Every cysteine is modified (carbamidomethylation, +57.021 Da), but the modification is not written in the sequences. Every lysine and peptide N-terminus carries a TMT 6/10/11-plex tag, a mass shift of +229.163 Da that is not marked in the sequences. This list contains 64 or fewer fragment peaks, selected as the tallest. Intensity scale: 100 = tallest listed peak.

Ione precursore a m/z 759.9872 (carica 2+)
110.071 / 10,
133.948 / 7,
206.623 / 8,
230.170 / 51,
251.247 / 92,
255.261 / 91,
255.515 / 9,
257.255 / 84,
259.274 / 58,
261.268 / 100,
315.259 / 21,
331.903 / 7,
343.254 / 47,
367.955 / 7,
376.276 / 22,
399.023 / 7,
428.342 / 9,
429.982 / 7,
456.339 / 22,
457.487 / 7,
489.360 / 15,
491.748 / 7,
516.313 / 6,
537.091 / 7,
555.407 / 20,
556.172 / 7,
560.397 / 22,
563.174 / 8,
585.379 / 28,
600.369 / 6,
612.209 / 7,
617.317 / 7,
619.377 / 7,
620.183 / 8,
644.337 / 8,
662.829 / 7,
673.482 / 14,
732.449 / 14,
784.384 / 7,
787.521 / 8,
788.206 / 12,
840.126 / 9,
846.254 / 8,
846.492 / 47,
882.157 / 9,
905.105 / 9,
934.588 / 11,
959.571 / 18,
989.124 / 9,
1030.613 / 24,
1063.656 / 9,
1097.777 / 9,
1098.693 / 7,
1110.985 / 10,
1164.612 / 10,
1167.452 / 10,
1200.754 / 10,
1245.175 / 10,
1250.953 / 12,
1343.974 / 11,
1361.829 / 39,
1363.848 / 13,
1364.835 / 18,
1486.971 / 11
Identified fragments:
m/z 376.28: y1
m/z 489.36: y2
m/z 560.40: y3
m/z 673.48: y4
m/z 787.52: y5
m/z 934.59: y6
m/z 343.25: b1
m/z 456.34: b2
m/z 585.38: b3
m/z 732.45: b4
m/z 846.49: b5
m/z 959.57: b6
m/z 1030.61: b7
m/z 315.26: a1
m/z 428.34: a2
m/z 230.17: intact tag
Peptide: LLEFNLALK (confidence 99%)
Molecular formula: C67[13C]8H125N13[15N]2O17; Precursor mass error: +0.8 ppm; Intensity explained: 31%; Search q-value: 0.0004; Source protein: Stress-induced-phosphoprotein 1 (MGAL_10B006565, A0A8B6HJH3); Position in protein: 424-432; Protein's organism: Mytilus galloprovincialis

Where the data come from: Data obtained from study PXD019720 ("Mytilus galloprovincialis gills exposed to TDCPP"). The sample was sourced from Mytilus galloprovincialis. Sample details: run type: fraction series; material: gills; mixed conditions: control, solvent control (acetone) and TDCPP 10 µg/L at 7 and 28 days; extract: high pH reversed-phase peptide fraction; fraction: fraction 8. The sample was digested using trypsin. The measurements were made on LTQ Orbitrap Elite.